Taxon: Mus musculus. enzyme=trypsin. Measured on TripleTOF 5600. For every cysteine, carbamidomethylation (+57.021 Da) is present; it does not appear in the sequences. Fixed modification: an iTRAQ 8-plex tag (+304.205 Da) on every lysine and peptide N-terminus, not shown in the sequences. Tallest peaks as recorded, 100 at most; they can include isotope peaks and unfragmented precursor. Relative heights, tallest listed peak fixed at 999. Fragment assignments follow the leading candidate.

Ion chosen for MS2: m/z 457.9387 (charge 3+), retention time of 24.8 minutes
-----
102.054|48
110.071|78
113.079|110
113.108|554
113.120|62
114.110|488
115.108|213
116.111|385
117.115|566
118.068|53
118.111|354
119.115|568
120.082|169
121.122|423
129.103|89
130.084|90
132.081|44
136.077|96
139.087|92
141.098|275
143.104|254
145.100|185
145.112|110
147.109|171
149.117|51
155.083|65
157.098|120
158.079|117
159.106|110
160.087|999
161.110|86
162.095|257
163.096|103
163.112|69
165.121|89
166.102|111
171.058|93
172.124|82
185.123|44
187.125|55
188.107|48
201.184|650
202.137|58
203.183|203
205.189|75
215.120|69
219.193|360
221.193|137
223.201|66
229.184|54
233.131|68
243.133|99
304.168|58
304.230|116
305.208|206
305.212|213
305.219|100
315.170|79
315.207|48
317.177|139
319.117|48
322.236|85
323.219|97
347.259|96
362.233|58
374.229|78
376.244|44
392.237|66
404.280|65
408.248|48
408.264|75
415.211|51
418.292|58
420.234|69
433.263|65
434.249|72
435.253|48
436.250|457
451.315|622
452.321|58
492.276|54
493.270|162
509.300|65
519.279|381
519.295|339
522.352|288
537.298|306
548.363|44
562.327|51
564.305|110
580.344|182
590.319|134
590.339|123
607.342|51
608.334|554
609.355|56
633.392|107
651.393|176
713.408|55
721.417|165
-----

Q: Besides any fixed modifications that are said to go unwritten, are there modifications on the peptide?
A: None to report.

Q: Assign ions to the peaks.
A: [(451.32, "y1+"), (522.35, "y2+"), (651.39, "y3+"), (436.25, "b1+"), (537.30, "b2+"), (608.33, "b3+"), (721.42, "b4+"), (374.23, "y4-NH3++"), (590.32, "b3-H2O+"), (509.30, "a2+"), (580.34, "a3+"), (102.05, "imm. E"), (305.21, "tag ion"), (113.11, "reporter"), (113.12, "reporter"), (114.11, "reporter"), (115.11, "reporter"), (116.11, "reporter"), (117.12, "reporter"), (118.11, "reporter"), (119.12, "reporter"), (121.12, "reporter"), (452.32, "y1+ M+1")]

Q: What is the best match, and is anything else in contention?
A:
- MTALEAK, probability 99%

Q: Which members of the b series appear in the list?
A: b1, b2, b3 and b4.

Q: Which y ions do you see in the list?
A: y1, y2 and y3.

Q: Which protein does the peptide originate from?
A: Lupus La protein homolog (Ssb, P32067), residues 10 to 16.

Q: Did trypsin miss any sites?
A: There are none.